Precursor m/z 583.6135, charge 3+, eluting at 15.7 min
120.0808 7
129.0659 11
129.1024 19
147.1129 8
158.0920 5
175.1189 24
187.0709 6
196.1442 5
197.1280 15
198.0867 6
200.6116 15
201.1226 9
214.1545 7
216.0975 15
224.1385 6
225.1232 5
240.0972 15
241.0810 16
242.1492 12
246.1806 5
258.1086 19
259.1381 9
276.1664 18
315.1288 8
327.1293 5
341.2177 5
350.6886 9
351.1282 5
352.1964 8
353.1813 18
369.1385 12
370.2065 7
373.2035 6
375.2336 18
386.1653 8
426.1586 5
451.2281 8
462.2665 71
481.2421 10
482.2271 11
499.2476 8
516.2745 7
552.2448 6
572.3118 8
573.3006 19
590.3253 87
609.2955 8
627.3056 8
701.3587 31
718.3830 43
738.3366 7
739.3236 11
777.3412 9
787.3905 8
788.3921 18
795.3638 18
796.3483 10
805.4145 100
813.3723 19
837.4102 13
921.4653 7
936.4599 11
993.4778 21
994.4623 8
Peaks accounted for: {"175.1189": "y1", "276.1664": "y2", "375.2336": "y3", "462.2665": "y4", "590.3253": "y5", "718.3830": "y6", "805.4145": "y7", "936.4599": "y8", "993.4778": "y9", "242.1492": "b2", "370.2065": "b3", "499.2476": "b4", "627.3056": "b5", "813.3723": "b7", "158.0920": "y1-17", "259.1381": "y2-17", "572.3118": "y5-18", "573.3006": "y5-17", "701.3587": "y6-17", "350.6886": "y6-18^2", "788.3921": "y7-17", "224.1385": "b2-18", "225.1232": "b2-17", "352.1964": "b3-18", "353.1813": "b3-17", "481.2421": "b4-18", "482.2271": "b4-17", "609.2955": "b5-18", "738.3366": "b6-18", "739.3236": "b6-17", "795.3638": "b7-18", "796.3483": "b7-17", "214.1545": "a2", "187.0709": "internal EG", "198.0867": "internal SQ-18", "201.1226": "internal VT", "216.0975": "internal SQ", "240.0972": "internal QE-18", "258.1086": "internal QE", "315.1288": "internal QEG", "386.1653": "internal QEQ"}
Proposed sequence: QLQEQEGMSQQSVTR
Estimated probability: 0.99
Mods: none
Calculated mass: 1747.8159 Da
Matched intensity: 79%
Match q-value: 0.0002
Observed mass: 1747.819 Da
Order not shown by the fragments: Q1-L2

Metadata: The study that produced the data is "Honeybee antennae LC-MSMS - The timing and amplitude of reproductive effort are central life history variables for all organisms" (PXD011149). The sample was sourced from Apis mellifera. Proteolysis: trypsin. Spectra from Q Exactive.